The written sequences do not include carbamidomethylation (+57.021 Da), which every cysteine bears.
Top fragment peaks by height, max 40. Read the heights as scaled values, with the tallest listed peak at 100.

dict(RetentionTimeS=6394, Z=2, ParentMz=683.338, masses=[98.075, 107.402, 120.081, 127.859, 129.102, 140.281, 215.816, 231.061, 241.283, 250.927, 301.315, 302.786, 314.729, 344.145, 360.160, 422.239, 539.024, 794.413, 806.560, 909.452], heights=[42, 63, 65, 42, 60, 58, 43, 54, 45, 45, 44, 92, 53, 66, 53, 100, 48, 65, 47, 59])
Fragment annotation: y4 422.239 | y7 794.413 | y8 909.452 | b2 231.061 | b3 344.145 | y1-H2O 129.102 | internal-LDM 360.160 | imm F 120.081
Candidates:
#1 DDLLDMIQFGAK | 0.90
Elemental formula: C60H96N14O20S | Monoisotopic mass: 1364.6646 Da | Intensity explained: 46% | Source protein: ISWI chromatin-remodeling complex ATPase ISW2 (ISW2, Q08773) | Residues: 655-666 | Taxon: Saccharomyces cerevisiae | Observed mass: 1364.661 Da | Residues whose order the peaks leave open: M6-Q8, F9-K12

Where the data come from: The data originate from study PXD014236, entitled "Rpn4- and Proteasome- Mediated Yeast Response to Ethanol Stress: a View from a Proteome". This one is from Saccharomyces cerevisiae. The protein sample was treated with trypsin for digestion. Analysis was carried out on Q Exactive HF.